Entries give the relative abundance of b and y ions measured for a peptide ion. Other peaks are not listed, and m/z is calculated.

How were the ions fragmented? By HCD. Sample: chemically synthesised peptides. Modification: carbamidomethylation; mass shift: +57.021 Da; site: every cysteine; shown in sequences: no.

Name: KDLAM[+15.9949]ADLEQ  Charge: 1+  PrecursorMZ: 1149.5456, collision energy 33
* 147.076 <46> "y(1)"
* 244.129 <88> "b(2)"
* 276.119 <28> "y(2)"
* 357.213 <58> "b(3)"
* 428.250 <76> "b(4)"
* 575.286 <58> "b(5)"
* 646.323 <68> "b(6)"
* 761.350 <100> "b(7)"
* 874.434 <37> "b(8)"
* 1003.477 <21> "b(9)"

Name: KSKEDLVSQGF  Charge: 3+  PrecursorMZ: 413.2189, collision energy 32
* 166.086 <100> "y(1)"
* 216.134 <4> "b(2)"
* 223.108 <26> "y(2)"
* 294.653 <1> "b(5)^2+"
* 344.229 <2> "b(3)"
* 351.195 <4> "b(6)^2+"
* 400.729 <8> "b(7)^2+"
* 444.245 <10> "b(8)^2+"
* 473.272 <2> "b(4)"
* 536.785 <2> "b(10)^2+"
* 555.277 <2> "y(10)^2+"
* 588.299 <8> "b(5)"
* 701.383 <16> "b(6)"
* 800.451 <18> "b(7)"
* 887.483 <3> "b(8)"

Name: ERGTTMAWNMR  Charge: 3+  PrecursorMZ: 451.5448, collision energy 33
* 175.119 <35> "y(1)"
* 286.151 <5> "b(2)"
* 303.644 <3> "y(4)^2+"
* 306.159 <16> "y(2)"
* 339.163 <2> "y(5)^2+"
* 343.172 <1> "b(3)"
* 420.202 <76> "y(3)"
* 444.220 <10> "b(4)"
* 467.216 <1> "b(8)^2+"
* 534.242 <1> "y(9)^2+"
* 545.268 <66> "b(5)"
* 606.282 <100> "y(4)"
* 676.308 <40> "b(6)"
* 677.319 <93> "y(5)"
* 747.345 <27> "b(7)"
* 808.359 <7> "y(6)"

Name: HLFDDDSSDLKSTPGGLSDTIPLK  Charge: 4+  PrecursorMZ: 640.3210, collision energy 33
* 147.113 <19> "y(1)"
* 251.150 <34> "b(2)"
* 260.197 <8> "y(2)"
* 357.250 <100> "y(3)"
* 387.224 <3> "y(7)^2+"
* 398.219 <6> "b(3)"
* 470.334 <8> "y(4)"
* 513.246 <8> "b(4)"
* 558.253 <3> "b(16)^3+"
* 571.381 <19> "y(5)"
* 628.273 <9> "b(5)"
* 686.408 <23> "y(6)"
* 731.328 <7> "b(13)^2+"
* 743.299 <13> "b(6)"
* 773.440 <52> "y(7)"
* 830.332 <2> "b(7)"
* 836.876 <12> "b(16)^2+"
* 893.418 <3> "b(17)^2+"
* 943.546 <4> "y(9)"
* 1000.567 <3> "y(10)"
* 1032.391 <11> "b(9)"
* 1097.620 <4> "y(11)"
* 1145.475 <16> "b(10)"